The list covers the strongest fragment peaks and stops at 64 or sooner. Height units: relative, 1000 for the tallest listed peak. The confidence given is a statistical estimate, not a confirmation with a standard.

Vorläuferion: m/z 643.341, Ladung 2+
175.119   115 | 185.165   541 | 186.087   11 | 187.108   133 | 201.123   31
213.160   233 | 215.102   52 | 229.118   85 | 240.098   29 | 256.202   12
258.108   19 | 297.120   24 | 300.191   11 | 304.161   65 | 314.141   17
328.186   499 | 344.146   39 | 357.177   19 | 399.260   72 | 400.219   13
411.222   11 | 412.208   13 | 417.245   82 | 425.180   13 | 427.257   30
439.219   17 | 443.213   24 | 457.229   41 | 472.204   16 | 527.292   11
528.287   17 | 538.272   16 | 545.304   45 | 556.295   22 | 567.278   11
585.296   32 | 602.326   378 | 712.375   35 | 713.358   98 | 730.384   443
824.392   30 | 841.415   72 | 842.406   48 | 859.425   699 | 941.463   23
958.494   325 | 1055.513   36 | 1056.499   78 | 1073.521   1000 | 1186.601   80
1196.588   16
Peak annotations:
y1	175.12
y2	304.16
y3	417.25
y4	545.30
y5	602.33
y6	730.38
y7	859.43
y8	958.49
y9	1073.52
y10	1186.60
b2	213.16
b3	328.19
b4	427.26
b5	556.30
y3-NH3	400.22
y4-H2O	527.29
y5-NH3	585.30
y6-H2O	712.38
y6-NH3	713.36
y7-H2O	841.42
y7-NH3	842.41
y8-NH3	941.46
y9-H2O	1055.51
y9-NH3	1056.50
a2	185.17
a3	300.19
a4	399.26
int QG	186.09
int DV-CO	187.11
int LD-CO	201.12
int DV	215.10
int LD	229.12
int EQ-H2O	240.10
int EQ	258.11
int DVE	344.15
int VEQ	357.18
int LDVE	457.23
int DVEQ	472.20
Best match: VLDVEQGQLER
Confidence: 99%
Alternatives: none found
Modified residues: none; Theoretical neutral mass: 1284.6674 Da; Matched intensity: 96%; Bond coverage: 10 of 10; Source protein: WD repeat-containing protein 55 (WDR55, Q9H6Y2); Position in protein: 110-120; Neutral mass: 1284.667 Da; Order taken from the database: none

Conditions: Organism of origin: Homo sapiens. Method used for fragmentation: HCD.